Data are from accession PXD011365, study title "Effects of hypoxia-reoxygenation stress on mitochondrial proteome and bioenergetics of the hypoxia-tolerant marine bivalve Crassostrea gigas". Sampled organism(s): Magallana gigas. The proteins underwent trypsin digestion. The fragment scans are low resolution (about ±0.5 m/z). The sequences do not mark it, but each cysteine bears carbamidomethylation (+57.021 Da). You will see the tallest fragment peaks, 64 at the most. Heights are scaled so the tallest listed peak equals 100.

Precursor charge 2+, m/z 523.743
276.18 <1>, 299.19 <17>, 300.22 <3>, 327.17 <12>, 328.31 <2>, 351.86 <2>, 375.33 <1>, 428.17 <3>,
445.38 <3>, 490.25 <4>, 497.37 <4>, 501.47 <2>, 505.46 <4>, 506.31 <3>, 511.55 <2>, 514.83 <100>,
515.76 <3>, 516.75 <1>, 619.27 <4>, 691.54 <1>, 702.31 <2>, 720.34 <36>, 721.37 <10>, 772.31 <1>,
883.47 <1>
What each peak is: 276.18 -> y2 | 299.19 -> a2 | 327.17 -> b2 | 351.86 -> y6-H2O++ | 375.33 -> y3 | 428.17 -> b3 | 490.25 -> y4 | 514.83 -> prec-H2O++ | 619.27 -> y5 | 702.31 -> y6-H2O | 720.34 -> y6 | 721.37 -> y6 13C
Call: YYTEDVTR
Conf.: 99%
Elemental formula: C46H67N11O17 | Share of listed intensity explained: 87% | Neutral mass: 1045.471 Da | Stretches of unproven order: T7-R8